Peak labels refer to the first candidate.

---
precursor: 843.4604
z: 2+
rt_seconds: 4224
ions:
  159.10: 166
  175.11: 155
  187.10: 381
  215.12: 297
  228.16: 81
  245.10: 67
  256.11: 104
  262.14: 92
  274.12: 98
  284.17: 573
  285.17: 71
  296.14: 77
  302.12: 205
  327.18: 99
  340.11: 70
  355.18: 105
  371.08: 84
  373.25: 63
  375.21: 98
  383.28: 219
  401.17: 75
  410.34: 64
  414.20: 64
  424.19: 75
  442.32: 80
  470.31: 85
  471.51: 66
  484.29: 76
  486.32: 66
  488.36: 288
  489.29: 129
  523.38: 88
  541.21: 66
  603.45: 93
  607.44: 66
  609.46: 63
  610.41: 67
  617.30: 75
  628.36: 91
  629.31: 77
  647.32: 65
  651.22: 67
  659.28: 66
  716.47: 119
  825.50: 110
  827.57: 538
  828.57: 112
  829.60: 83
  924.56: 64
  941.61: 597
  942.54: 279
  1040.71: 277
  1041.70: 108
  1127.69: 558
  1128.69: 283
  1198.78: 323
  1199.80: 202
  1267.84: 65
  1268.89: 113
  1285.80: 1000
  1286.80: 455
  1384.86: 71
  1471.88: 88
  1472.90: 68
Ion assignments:
y1 175.11
a2 187.10
b2 215.12
y2-NH3 245.10
y2 262.14
a3 274.12
b3-H2O 284.17
b3 302.12
a4 373.25
y3 375.21
b4-H2O 383.28
b4 401.17
b5-H2O 470.31
y4 or b5 488.36
b6-H2O 541.21
y5 617.30
b7-H2O 628.36
y7 827.57
y7+i 828.57
y8-NH3 924.56
y8 941.61
y8+i 942.54
y9 1040.71
y9+i 1041.70
y10 1127.69
y10+i 1128.69
y11 1198.78
y11+i 1199.80
y12-H2O 1267.84
y12 1285.80
y12+i 1286.80
y13 1384.86
y14 1471.88
y14+i 1472.90
Peptide: DVSVSASVNPLELISR
Est. probability: 99%
Lower-ranked matches: none found
Molecular formula: C72H124N20O26; Calculated mass: 1684.8996 Da; Intensity explained: 76%; Backbone bonds with an ion: 12 of 15; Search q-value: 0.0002; Protein: SAM domain-containing protein (Tb03.27C5.750, Q57ZJ9); Residues: 744-759; Organism: Trypanosoma brucei

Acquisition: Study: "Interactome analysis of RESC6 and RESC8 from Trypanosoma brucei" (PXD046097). Sample: Trypanosoma brucei. Sample conditions: strain: procyclic form 29-13; material: mitochondrial extract; extract: streptavidin pulldown of biotinylated proteins; genotype: RESC8-TurboID, RESC14 RNAi. The sample was digested using trypsin. The instrument was Orbitrap Fusion Lumos, and the fragmentation method was HCD. Fragment masses are of low resolution, good to about 0.5 m/z.